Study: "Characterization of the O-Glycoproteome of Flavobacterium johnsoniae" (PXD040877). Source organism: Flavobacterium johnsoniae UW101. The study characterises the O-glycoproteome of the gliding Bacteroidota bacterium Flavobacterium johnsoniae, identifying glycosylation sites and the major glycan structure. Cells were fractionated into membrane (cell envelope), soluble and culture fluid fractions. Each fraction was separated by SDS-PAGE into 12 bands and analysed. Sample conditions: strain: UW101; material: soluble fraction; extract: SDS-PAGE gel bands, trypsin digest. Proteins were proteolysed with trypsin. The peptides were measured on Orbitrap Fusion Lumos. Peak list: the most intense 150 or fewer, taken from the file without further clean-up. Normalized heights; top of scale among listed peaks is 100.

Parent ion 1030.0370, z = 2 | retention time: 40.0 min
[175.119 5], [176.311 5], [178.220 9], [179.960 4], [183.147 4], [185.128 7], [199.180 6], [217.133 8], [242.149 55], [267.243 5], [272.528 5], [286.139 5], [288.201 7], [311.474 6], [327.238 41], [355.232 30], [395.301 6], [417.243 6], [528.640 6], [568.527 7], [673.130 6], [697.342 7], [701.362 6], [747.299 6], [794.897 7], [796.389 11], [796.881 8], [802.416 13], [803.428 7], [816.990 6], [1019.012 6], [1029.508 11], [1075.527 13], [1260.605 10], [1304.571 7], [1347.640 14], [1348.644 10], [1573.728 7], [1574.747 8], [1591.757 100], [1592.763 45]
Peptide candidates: {"IAGLIPFSGQC[Carbamidomethyl]ITHFEIR": "99%"}
Modified residues: carbamidomethylation on C11; Calculated monoisotopic mass: 2058.0721 Da; Share of listed intensity explained: 71%; Backbone bonds with an ion: 12 of 17; Protein: Peptidase family S9-like protein (Fjoh_2198, A5FHT5); Protein positions: 163-180; Species: Flavobacterium johnsoniae; Measured neutral mass: 2058.059 Da; Order not shown by the fragments: I1-A2, P6-F7, G9-Q10, C11-I12, H14-F15
Peak annotations:
175.119  y1 +R
288.201  y2 +I
417.243  y3 +E
701.362  y5 +HF
802.416  y6 +T
1075.527  y8 +C[Carbamidomethyl]I
1260.605  y10 +GQ
1347.640  y11 +S
1591.757  y13 +PF
796.389  y13(2+)
185.128  b2 +IA
242.149  b3 +G
355.232  b4 +L
1574.747  y13-NH3
327.238  a4
1348.644  y11 M+1
1592.763  y13 M+1